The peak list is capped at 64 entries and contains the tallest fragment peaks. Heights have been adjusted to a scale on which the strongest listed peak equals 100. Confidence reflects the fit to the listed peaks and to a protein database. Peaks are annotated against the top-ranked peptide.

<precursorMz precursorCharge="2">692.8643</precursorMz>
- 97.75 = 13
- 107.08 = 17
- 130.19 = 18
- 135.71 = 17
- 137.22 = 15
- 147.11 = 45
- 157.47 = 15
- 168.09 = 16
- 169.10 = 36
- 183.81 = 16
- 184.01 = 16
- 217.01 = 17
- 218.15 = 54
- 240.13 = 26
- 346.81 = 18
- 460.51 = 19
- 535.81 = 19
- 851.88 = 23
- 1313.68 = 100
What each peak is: y12 = 1313.68, y2 = 218.15, y1 = 147.11, b2 = 169.10, b3 = 240.13
Rank 1: APALTNHAEYVAK (0.90)
Formula: C62H97N17O19
Theoretical neutral mass: 1383.7147 Da
Share of listed intensity explained: 52%
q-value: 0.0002
Order taken from the database: L4-V11

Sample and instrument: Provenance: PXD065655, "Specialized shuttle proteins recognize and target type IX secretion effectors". The analysed material came from Flavobacterium johnsoniae. Sample details: strain: CJ1827 (streptomycin-resistant derivative of ATCC 17061); material: cell lysate; medium: Casitone Yeast Extract (CYE); extract: anti-GFP co-immunoprecipitation after DSSO cross-linking. Peptides were produced with trypsin as the protease. Instrument for these spectra: Q Exactive Plus. Fragments with a clear isotope pattern were recalculated as singly charged ions.